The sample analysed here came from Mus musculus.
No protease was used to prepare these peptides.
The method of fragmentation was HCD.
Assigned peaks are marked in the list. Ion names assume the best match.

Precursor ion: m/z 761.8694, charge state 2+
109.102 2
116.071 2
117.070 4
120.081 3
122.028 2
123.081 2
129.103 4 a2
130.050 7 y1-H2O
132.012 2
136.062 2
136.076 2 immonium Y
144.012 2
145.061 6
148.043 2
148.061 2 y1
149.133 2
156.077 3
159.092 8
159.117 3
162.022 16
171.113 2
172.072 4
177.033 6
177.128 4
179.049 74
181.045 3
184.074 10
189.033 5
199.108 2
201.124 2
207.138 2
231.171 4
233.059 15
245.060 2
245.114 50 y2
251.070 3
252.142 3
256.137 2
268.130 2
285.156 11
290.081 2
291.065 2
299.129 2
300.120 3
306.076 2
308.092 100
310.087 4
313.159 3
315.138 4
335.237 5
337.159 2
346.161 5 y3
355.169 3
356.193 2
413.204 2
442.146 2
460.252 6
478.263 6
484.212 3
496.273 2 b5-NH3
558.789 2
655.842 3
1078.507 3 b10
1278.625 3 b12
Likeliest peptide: GVLKDYTGEDVTPE (prob. 90%)
Modifications: none | Formula: C66H103N15O26 | Precursor error: +2.9 ppm | Intensity explained: 17% | Cleavages seen: 4 of 13 | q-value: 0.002 | Protein: Legumain (Lgmn, O89017) | Protein positions: 100-113 | Species: Mus musculus